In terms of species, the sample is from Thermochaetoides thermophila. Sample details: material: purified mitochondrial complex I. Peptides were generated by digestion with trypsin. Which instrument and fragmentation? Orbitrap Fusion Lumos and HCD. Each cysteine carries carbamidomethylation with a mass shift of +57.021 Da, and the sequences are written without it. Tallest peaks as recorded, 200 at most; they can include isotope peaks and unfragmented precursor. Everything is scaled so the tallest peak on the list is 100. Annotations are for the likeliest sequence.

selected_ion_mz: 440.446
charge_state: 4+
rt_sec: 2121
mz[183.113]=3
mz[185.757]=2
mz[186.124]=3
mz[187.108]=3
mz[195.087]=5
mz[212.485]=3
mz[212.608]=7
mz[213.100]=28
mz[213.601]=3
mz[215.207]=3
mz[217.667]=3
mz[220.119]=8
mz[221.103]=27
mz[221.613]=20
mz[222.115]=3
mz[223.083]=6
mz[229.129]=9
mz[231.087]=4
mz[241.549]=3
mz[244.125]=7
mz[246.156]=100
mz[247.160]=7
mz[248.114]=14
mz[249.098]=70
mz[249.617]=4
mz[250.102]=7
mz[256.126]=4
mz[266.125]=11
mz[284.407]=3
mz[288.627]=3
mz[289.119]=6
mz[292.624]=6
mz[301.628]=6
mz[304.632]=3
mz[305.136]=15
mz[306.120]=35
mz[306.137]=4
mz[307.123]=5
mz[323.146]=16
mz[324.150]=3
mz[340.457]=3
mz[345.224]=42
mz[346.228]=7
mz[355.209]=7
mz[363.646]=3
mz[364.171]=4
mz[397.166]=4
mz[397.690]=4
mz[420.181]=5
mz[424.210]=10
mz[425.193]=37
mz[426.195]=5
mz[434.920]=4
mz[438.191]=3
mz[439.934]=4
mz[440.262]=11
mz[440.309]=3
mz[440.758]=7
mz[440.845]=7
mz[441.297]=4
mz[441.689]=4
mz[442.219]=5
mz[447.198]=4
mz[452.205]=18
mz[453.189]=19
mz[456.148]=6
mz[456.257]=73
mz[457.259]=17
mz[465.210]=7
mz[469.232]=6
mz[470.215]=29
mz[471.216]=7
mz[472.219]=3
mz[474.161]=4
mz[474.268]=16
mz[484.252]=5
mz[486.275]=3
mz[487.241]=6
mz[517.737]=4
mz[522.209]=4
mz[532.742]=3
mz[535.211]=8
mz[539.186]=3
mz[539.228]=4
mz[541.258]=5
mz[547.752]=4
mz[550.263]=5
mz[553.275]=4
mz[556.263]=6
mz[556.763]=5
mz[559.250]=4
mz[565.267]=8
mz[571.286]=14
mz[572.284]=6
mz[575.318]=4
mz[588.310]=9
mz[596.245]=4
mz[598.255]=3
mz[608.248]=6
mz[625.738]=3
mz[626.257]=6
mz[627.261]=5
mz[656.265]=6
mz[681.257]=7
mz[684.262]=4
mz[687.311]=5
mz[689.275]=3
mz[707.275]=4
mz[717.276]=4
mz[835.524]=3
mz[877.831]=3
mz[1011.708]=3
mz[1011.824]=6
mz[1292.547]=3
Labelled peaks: 246.156 y(2), 345.224 y(3), 249.617 y(4)²⁺, 465.210 y(8)²⁺, 565.267 y(10)²⁺, 266.125 b(2), 323.146 b(3), 470.215 b(4), 717.276 b(6), 229.129 y(2)-NH3, 363.646 y(6)-NH3²⁺, 556.263 y(10)-H2O²⁺, 248.114 b(2)-H2O, 249.098 b(2)-NH3, 305.136 b(3)-H2O, 306.120 b(3)-NH3, 452.205 b(4)-H2O, 453.189 b(4)-NH3, 442.219 a(4), 187.108 internal-SV, 195.087 internal-HG, 247.160 y(2) 13C, 250.102 b(2)-NH3 13C, 306.137 b(3)-H2O 13C, 307.123 b(3)-NH3 13C, 324.150 b(3) 13C, 346.228 y(3) 13C, 471.216 b(4) 13C, 472.219 b(4) 13C2, 556.763 y(10)-H2O²⁺ 13C
Peptide: QHGFCSISVMNEVAR and an aluminium ion in place of three protons (+23.958 Da), position not fixed by the fragments [90%]
Taxon: Chaetomium thermophilum